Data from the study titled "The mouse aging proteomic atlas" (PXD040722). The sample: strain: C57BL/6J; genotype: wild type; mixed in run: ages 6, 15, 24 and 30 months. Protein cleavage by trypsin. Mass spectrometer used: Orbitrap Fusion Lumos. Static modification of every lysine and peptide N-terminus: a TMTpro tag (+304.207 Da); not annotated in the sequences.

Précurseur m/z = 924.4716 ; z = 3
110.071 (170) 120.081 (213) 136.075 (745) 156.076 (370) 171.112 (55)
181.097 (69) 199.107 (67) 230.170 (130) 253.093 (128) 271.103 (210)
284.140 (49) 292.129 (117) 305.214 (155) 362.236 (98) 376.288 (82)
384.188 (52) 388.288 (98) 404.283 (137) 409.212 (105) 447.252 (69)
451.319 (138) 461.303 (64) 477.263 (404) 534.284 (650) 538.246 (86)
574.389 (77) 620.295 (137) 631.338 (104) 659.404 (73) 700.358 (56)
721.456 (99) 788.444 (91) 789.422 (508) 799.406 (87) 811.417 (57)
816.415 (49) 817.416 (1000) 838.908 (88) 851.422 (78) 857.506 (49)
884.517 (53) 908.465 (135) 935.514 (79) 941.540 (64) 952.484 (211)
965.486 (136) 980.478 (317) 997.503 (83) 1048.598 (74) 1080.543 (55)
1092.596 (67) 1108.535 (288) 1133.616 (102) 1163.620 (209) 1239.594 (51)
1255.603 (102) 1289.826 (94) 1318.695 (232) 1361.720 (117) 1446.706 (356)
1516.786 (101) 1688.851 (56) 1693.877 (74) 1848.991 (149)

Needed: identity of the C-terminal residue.
Histidine, i.e. H.

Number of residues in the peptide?
It has 18 residues.

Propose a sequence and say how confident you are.
- GDGPWYQFPTPEKEFIDH [0.99]

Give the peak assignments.
156.076: y1 +H
271.103: y2 +D
384.188: y3 +I
1092.596: y6 +KEF
1318.695: y8 +PE
1516.786: y10 +PT
362.236: b1 +G
477.263: b2 +D
534.284: b3 +G
631.338: b4 +P
817.416: b5 +W
980.478: b6 +Y
1108.535: b7 +Q
1255.603: b8 +F
253.093: y2-H2O
799.406: b5-H2O
789.422: a5
952.484: a6
1080.543: a7
171.112: internal PT-CO
181.097: internal PT-H2O
199.107: internal PT
284.140: internal PW
292.129: internal YQ
659.404: internal PEK
788.444: internal PEKE
857.506: internal PTPEK
935.514: internal PEKEF
1048.598: internal PEKEFI
110.071: immonium H
120.081: immonium F
136.075: immonium Y
305.214: tag ion

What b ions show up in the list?
b1, b2, b3, b4, b5, b6, b7 and b8.

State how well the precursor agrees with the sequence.
The error is +1.5 ppm relative to the theoretical m/z of 924.4702.

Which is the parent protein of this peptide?
NADH dehydrogenase [ubiquinone] 1 beta subcomplex subunit 5, mitochondrial (Ndufb5, Q9CQH3), residues 164 to 181.